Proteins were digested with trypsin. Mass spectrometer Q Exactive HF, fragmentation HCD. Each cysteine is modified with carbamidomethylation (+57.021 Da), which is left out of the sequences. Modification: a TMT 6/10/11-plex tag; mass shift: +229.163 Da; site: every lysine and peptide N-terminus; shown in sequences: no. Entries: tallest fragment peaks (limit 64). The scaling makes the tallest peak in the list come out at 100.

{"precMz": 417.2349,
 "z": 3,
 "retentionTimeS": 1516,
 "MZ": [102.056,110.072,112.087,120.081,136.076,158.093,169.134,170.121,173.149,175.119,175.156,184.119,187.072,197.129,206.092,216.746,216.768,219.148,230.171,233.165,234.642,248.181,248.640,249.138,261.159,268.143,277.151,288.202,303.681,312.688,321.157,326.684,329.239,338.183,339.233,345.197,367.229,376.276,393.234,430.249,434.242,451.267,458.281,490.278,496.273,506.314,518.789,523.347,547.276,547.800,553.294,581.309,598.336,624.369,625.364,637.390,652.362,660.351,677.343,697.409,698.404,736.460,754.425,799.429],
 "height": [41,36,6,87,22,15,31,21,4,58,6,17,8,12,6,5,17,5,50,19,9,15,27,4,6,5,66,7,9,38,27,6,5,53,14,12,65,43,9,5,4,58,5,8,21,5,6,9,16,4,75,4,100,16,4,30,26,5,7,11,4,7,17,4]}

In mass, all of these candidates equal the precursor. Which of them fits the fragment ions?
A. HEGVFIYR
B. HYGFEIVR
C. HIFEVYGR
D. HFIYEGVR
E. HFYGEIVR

A, namely HEGVFIYR. Looking at matched b and y ions, we get 15 for A, 3 for B, 3 for C, 3 for D and 3 for E.

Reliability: firm, 99%
Peak labels:
ion	m/z
imm E	102.06
imm H	110.07
imm R-17	112.09
imm F	120.08
imm Y	136.08
y1-17	158.09
y1	175.12
b1^2	184.12
internal EG	187.07
whole tag	230.17
internal FI-28	233.17
b2^2	248.64
internal FI	261.16
b3-18^2	268.14
b3^2	277.15
y2-17	321.16
b4^2	326.68
y2	338.18
a1	339.23
b1	367.23
y3-17	434.24
y3	451.27
b2	496.27
b3	553.29
y4-17	581.31
y4	598.34
a4	624.37
b4	652.36
y5	697.41
y6	754.43
b5	799.43